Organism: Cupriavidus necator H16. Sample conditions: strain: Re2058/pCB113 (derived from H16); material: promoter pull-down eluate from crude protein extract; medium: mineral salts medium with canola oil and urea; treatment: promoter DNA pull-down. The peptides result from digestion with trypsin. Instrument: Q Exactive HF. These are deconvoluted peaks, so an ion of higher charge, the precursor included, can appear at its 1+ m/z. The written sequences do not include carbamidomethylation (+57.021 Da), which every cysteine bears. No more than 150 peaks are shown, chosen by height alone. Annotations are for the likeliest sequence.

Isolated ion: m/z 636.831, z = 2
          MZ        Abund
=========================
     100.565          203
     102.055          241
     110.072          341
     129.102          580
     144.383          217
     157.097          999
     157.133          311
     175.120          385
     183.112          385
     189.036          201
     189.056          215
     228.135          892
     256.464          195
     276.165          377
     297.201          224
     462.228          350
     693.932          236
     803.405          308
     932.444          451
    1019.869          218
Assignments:
102.055 imm. E
129.102 a2
157.097 b2
175.120 y1
228.135 b3
276.165 y2
462.228 y4
803.405 y7
932.444 y8
Hits:
1. VGALENQVGETR (firm, 99%)
PTMs: none; Chemical formula: C52H89N17O20; Monoisotopic mass: 1271.6470 Da; Share of listed intensity explained: 63%; Bonds covered: 7 of 11; Protein's organism: Cupriavidus necator; Neutral mass: 1271.647 Da; Order taken from the database: V1-G2, N6-V8, G9-E10